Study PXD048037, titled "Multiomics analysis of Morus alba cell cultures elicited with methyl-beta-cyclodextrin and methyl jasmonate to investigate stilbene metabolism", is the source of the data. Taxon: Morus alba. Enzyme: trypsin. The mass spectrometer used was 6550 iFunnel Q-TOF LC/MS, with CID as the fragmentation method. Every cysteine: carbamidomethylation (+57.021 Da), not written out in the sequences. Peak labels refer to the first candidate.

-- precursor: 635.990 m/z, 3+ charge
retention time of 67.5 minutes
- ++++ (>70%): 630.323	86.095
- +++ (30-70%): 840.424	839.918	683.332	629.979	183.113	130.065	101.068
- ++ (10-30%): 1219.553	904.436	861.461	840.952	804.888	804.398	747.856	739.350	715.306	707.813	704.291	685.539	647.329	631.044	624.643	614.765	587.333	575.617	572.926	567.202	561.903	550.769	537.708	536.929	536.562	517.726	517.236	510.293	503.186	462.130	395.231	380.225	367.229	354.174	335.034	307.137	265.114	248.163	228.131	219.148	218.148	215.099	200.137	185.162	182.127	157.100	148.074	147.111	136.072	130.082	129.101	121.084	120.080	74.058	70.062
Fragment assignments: 147.111 [y1] | 248.163 [y2] | 904.436 [y7] | 683.332 [y11++] | 747.856 [y12++] | 804.398 [y13++] | 839.918 [y14++] | 228.131 [b2] | 739.350 [y12-NH3++] | 395.231 [b4-NH3] | 200.137 [a2] | 629.979 [prec-H2O+++] | 630.323 [prec-NH3+++] | 86.095 [immonium L/I] | 120.080 [immonium F] | 840.424 [y14++ isotope]
Call: QVAIEGLYQHDAFWTK (prob. 0.90)
Matched intensity: 41% | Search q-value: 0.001 | Source protein: Uncharacterized protein (L484_013552, W9QPA0) | Observed mass: 1904.948 Da | Order not shown by the fragments: Q1-V2, G6-Q9, H10-W14